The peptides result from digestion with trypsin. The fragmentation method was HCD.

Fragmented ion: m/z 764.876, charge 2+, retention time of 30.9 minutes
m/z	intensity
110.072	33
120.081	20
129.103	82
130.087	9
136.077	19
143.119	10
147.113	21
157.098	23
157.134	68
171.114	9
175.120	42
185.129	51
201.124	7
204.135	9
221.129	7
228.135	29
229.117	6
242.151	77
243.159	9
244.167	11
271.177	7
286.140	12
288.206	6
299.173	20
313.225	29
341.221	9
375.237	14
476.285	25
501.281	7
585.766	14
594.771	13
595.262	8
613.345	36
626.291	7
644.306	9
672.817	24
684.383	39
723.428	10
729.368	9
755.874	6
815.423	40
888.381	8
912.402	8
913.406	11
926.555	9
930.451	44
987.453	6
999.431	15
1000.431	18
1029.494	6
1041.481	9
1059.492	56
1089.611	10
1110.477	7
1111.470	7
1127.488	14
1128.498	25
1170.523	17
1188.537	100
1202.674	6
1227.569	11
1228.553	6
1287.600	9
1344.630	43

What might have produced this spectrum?
ALGVEEDMAHTSIR
Conf.: 99%

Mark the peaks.
110.072	imm(H)
129.103	GV-CO internal
143.119	LG-CO internal
157.098	GV internal
157.134	a2
171.114	LG internal
175.120	y1
185.129	b2
201.124	SI internal
242.151	b3
271.177	y2-NH3
286.140	GVE internal
288.206	y2
313.225	a4
341.221	b4
375.237	y3
476.285	y4
585.766	y10-H2O^2
594.771	y10^2
613.345	y5
644.306	y11^2
672.817	y12^2
684.383	y6
755.874	precursor-H2O^2
815.423	y7
930.451	y8
1041.481	y9-H2O
1059.492	y9
1170.523	y10-H2O
1188.537	y10
1287.600	y11
1344.630	y12

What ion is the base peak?
The peak at m/z 1188.537 is y10: the last 10 residues (EEDMAHTSIR), charge 1+.

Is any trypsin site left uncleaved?
None.

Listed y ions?
y1, y2, y3, y4, y5, y6, y7, y8, y9, y10, y11 and y12.